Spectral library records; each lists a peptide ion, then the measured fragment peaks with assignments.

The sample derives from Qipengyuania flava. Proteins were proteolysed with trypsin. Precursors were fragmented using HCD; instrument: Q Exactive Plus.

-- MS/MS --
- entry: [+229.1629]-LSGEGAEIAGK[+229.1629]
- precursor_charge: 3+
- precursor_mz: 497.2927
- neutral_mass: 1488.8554
100.112(3)
102.055(20) <E immonium>
110.071(12)
120.081(5)
136.076(2)
157.133(6)
175.119(10)
197.128(3)
215.139(3)
230.170(35) <cleaved tag>
248.180(13)
308.680(3)
315.260(3) <a1>
329.238(14)
337.190(2)
343.253(11) <b1>
359.210(3)
376.275(19) <y1>
426.290(6)
430.287(3) <b2>
432.294(3)
433.297(100) <y2>
469.333(8)
487.308(7) <b3>
504.258(3)
504.333(83) <y3>
588.359(2) <a4>
616.350(13) <b4>
617.422(11) <y4>
655.358(3) <b5-H2O>
673.370(45) <b5>
716.408(12)
744.406(37) <b6>
746.442(3)
816.428(2)
834.455(3)
836.468(3)
845.454(16) <a7>
873.279(3)
873.450(77) <b7>
Posterior probability: 0.99